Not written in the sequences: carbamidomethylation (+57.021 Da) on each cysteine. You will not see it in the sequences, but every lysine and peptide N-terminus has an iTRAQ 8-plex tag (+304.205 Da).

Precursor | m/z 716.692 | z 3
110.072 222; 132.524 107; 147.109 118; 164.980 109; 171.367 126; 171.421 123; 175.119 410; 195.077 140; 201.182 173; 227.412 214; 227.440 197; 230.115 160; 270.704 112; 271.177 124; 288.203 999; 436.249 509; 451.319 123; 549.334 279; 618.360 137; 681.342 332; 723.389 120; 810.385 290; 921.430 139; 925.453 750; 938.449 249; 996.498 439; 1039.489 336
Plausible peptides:
1) MLSSSDAITQEFMDLR (confidence 99%)
Chemical formula: C84[13C]7H150N23[15N]O31S2 | Source protein: Microtubule actin crosslinking factor 1 (MACF1, A0A452DY71) | Position in protein: 1338-1353 | Order not shown by the fragments: S5-D6, F12-D14
Peak assignments: [(175.119, "y1"), (230.115, "internal TQ"), (271.177, "y2-NH3"), (288.203, "y2"), (436.249, "b1"), (549.334, "b2"), (618.360, "b3-H2O"), (681.342, "y5"), (723.389, "b4"), (810.385, "y6"), (921.430, "y7-NH3"), (925.453, "b6"), (938.449, "y7"), (996.498, "b7"), (1039.489, "y8")]

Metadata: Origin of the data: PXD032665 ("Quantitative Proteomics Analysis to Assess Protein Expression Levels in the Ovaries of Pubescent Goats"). The sample is from Capra hircus. Protease for the digest: trypsin. Instrument used: Q Exactive HF.